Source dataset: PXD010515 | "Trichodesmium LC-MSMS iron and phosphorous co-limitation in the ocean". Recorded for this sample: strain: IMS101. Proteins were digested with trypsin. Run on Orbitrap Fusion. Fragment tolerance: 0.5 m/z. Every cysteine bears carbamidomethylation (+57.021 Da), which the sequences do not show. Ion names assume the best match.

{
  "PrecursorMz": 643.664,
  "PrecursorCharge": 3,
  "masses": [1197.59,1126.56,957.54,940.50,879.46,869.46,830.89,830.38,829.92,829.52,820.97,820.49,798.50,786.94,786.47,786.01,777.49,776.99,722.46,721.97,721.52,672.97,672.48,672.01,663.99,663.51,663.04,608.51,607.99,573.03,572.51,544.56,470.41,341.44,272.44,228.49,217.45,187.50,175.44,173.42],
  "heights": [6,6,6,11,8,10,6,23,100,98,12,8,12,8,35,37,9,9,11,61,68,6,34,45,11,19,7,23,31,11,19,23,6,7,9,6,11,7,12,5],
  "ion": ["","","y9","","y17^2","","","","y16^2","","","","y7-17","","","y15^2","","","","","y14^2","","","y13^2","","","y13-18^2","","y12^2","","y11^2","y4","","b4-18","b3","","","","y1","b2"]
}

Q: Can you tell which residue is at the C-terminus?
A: Residue: arginine (R).

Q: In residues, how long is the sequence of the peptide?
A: The peptide is 19 residues long.

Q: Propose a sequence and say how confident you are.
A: GDVSEVQASVAAGVDNVRR
Chance of being right: 0.99

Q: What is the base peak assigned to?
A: Ion: y16^2. m/z: 829.92. Corresponds to the last 16 residues (SEVQASVAAGVDNVRR), charge 2+.

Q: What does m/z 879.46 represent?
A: The peak at m/z 879.46 is assigned to y17^2, which represents the last 17 residues (VSEVQASVAAGVDNVRR), charge 2+.